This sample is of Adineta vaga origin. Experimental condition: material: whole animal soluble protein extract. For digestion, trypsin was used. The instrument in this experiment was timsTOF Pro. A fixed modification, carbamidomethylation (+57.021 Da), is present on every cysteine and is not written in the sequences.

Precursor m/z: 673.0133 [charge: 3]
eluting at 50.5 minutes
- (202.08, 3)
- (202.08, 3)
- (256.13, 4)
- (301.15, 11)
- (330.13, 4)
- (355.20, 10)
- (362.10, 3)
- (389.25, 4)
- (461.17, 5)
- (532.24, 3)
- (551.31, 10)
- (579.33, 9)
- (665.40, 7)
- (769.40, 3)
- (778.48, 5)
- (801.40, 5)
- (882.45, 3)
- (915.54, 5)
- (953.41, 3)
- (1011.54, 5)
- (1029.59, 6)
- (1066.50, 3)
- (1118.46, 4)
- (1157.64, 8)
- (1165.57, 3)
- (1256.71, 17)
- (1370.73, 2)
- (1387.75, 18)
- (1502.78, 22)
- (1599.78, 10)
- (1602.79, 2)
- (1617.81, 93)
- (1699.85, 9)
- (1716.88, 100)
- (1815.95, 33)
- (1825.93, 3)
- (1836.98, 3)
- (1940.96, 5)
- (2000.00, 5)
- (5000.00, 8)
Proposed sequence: SNVVDDMVGANHLLYNKK 99%
Monoisotopic mass: 2016.0099 Da | Error: +4.1 ppm | Explained intensity: 82% | Backbone bonds with an ion: 12 of 17 | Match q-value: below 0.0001 | Measured neutral mass: 2016.018 Da | Order not fixed by the main ion series: S1-N2, G9-A10, L14-Y15, N16-K18
Interpreted peaks: 1716.88 = y15 | 1617.81 = y14 | 1815.95 = y16 | 1502.78 = y13 | 1387.75 = y12 | 1256.71 = y11 | 301.15 = b3 | 1599.78 = y14-H2O | 579.33 = y10^2 | 1699.85 = y15-NH3 | 1157.64 = y10 | 665.40 = y5 | 1029.59 = y8 | 778.48 = y6 | 461.17 = int. VDDM | 915.54 = y7 | 330.13 = int. VDD | 389.25 = y3 | 362.10 = int. DDM | 202.08 = b2 | 1370.73 = y12-NH3